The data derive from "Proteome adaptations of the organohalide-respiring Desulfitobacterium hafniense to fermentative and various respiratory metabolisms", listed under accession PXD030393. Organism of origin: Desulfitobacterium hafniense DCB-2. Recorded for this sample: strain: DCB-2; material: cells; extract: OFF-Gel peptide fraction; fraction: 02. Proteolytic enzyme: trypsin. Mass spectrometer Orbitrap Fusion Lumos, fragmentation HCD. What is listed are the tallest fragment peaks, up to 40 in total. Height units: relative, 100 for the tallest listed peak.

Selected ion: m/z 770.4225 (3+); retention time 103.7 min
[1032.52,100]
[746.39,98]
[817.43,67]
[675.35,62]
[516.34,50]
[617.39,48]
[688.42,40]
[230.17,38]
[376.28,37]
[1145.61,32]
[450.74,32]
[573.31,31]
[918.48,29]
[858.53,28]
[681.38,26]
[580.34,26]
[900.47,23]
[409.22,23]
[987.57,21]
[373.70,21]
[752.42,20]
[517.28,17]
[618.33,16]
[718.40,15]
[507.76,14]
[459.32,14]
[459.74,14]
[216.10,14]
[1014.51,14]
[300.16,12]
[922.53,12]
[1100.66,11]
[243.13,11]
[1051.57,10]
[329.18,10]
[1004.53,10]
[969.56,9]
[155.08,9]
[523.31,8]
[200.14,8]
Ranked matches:
  (+229.16)-ASETGAATNIIQ(+0.98)GLATGM(+15.99)K(+229.16)	almost certain, 99%
Chemical formula: C92[13C]8H171N23[15N]2O34S
Share of listed intensity explained: 84%
From protein: Putative K(+)-stimulated pyrophosphate-energized sodium pump (hppA, B8FXV7)
Protein positions: 360-378
Taxon: Desulfitobacterium hafniense
Annotated peaks:
* 376.28 = y1
* 523.31 = y2
* 580.34 = y3
* 681.38 = y4
* 752.42 = y5
* 922.53 = y7
* 1051.57 = y8
* 517.28 = b3
* 618.33 = b4
* 675.35 = b5
* 746.39 = b6
* 817.43 = b7
* 918.48 = b8
* 1032.52 = b9
* 1145.61 = b10
* 459.32 = y2-CH4SO
* 516.34 = y3-CH4SO
* 617.39 = y4-CH4SO
* 688.42 = y5-CH4SO
* 858.53 = y7-CH4SO
* 987.57 = y8-CH4SO
* 1100.66 = y9-CH4SO
* 900.47 = b8-H2O
* 1014.51 = b9-H2O
* 718.40 = a6
* 1004.53 = a9
* 216.10 = int. TN
* 243.13 = int. IQ(+0.98)
* 300.16 = int. IQ(+0.98)G
* 230.17 = tag ion